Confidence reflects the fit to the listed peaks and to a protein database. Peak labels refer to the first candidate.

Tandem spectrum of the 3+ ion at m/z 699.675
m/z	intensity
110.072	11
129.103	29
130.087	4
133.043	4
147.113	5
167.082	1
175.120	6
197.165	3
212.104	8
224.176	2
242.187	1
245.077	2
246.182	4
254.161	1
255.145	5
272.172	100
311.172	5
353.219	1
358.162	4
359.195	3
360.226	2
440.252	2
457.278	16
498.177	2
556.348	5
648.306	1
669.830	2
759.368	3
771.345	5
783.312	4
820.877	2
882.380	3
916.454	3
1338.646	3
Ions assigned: immonium H (110.072), y1-18 (129.103), y1-17 (130.087), immonium C(cam) (133.043), y1 (147.113), b2-18 (224.176), b2 (242.187), y2 (246.182), int(VPN) (311.172), b3-18 (353.219), int(LED) (358.162), y3 (360.226), y4-17 (440.252), y4 (457.278), int(HNMD) (498.177), y5 (556.348), b11^2+ (648.306), y12^2+ (669.830), b6 (759.368), b13^2+ (771.345), b14^2+ (820.877), y8 (916.454), y12 (1338.646)
Potential peptides:
1. KLEDLC[+57.0215]PSTHNMDVPNVK: high
Species: Neurospora crassa

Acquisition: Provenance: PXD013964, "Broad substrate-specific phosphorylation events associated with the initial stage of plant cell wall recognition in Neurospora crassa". The sample originates from Neurospora crassa. Sample conditions: strain: FGSC 2489; genotype: wild type; medium: Vogel's salts, pre-grown on 2% sucrose; treatment: cellobiose; dose: 0.5%; time: 2 minute. Enzymatic digestion was performed using trypsin. Tandem mass spectra were obtained on Q Exactive.